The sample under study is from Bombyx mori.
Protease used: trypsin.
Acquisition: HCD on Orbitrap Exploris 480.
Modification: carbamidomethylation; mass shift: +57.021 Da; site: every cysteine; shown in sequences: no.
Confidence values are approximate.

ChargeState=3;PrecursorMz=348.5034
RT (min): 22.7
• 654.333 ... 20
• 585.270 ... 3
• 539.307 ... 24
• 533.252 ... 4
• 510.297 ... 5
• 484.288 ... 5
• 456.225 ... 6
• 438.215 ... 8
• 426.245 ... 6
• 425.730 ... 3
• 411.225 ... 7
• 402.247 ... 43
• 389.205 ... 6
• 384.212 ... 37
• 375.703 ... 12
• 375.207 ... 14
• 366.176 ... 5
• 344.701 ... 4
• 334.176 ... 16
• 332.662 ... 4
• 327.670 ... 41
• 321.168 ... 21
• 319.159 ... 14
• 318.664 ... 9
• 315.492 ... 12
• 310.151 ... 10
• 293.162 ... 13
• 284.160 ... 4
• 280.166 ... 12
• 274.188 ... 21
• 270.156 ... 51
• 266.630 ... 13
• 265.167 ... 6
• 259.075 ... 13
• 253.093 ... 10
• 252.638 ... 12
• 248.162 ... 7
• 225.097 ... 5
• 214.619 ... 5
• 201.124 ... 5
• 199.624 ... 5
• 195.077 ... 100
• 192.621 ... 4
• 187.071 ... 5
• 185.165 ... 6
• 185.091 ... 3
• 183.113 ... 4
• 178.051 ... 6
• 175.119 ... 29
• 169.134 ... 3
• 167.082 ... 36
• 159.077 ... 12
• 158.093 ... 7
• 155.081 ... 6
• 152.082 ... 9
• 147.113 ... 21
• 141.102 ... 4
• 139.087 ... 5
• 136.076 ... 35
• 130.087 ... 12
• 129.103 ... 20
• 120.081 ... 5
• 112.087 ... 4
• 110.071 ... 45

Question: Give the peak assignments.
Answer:
- y1 +R, 175.119
- y2 +V, 274.188
- y3 +Q, 402.247
- y4 +H, 539.307
- y4^2, 270.156
- y5 +D, 654.333
- y5^2, 327.670
- y6^2 +L, 384.212
- y1-NH3, 158.093
- y5-H2O^2, 318.664
- y5-NH3^2, 319.159
- y6-H2O^2, 375.207
- y6-NH3^2, 375.703
- b2-H2O, 259.075
- int(DH-CO), 225.097
- int(DH), 253.093
- int(LDH), 366.176
- immonium H, 110.071
- immonium R-NH3, 112.087

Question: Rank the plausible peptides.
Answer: EM[Oxidation]LDHQVR, confident

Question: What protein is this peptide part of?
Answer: Phenoloxidase-activating factor 2 (733001, Q1HPQ5), residues 211 to 218.

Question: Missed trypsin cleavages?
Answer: None present.